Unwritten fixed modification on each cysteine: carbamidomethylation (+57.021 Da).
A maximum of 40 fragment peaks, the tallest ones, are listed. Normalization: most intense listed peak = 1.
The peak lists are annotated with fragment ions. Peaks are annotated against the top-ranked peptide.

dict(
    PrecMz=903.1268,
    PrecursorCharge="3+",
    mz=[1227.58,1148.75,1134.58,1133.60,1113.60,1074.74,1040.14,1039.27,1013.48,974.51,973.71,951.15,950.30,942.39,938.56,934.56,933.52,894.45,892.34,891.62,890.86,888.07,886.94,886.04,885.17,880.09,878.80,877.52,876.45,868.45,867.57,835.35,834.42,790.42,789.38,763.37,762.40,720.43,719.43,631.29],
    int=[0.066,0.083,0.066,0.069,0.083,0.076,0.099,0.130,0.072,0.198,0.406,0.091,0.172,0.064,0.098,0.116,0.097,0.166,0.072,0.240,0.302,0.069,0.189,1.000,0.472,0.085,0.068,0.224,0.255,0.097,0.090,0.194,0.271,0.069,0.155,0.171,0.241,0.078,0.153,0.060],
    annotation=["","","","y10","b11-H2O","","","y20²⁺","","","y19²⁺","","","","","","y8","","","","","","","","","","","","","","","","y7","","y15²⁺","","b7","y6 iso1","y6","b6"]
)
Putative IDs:
* VVDVFAMPQSGTGVSVEAVDPVFQTK, probability 90%
Mass error: +0.4 ppm
Share of listed intensity explained: 26%
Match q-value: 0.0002
From protein: MPN domain-containing protein (CHLRE_01g011500v5, A0A2K3E5K0)
Residues: 70-95
Taxon: Chlamydomonas reinhardtii
Order not fixed by the main ion series: V1-A6, P8-G11, T12-V16, E17-A18, P21-K26

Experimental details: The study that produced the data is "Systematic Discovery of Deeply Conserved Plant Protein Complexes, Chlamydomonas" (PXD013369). Sample origin: Chlamydomonas reinhardtii. Sample conditions: run type: fraction series; strain: UTEX 2337 (cell wall-less); material: whole cells; extract: nuclear extract (CelLytic PN kit); method: size exclusion fractionation (BioSep-SEC-s4000), Orbitrap Fusion; fraction: 14. The digestion used trypsin. Low-resolution MS/MS; allow 0.5 m/z on fragment masses.